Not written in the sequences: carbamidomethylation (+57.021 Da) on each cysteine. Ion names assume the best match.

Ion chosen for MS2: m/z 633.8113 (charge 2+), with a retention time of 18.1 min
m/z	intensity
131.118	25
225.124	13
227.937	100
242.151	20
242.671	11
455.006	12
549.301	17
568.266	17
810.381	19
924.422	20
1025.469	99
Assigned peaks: [(549.30, "y5"), (810.38, "y7 +CT"), (924.42, "y8 +N"), (1025.47, "y9 +T"), (242.15, "b2 +LQ"), (568.27, "y10-H2O^2"), (225.12, "b2-NH3")]
Peptide matches:
- LQTNCTSSISR (good, 90%)
Modifications: only the fixed ones
Elemental formula: C49H87N17O20S
Calculated mass: 1265.6034 Da
Mass error: +3.7 ppm
Cleavages seen: 4 of 10
Neutral mass: 1265.608 Da
Stretches of unproven order: L1-Q2, C5-T6, S7-R11

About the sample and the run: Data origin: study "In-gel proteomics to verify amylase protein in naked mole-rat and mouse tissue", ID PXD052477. The study's record names Mus musculus and Heterocephalus glaber. The sample: extract: in-gel tryptic digest. Cleavage enzyme: trypsin. Run on Orbitrap Exploris 480, fragmented with HCD.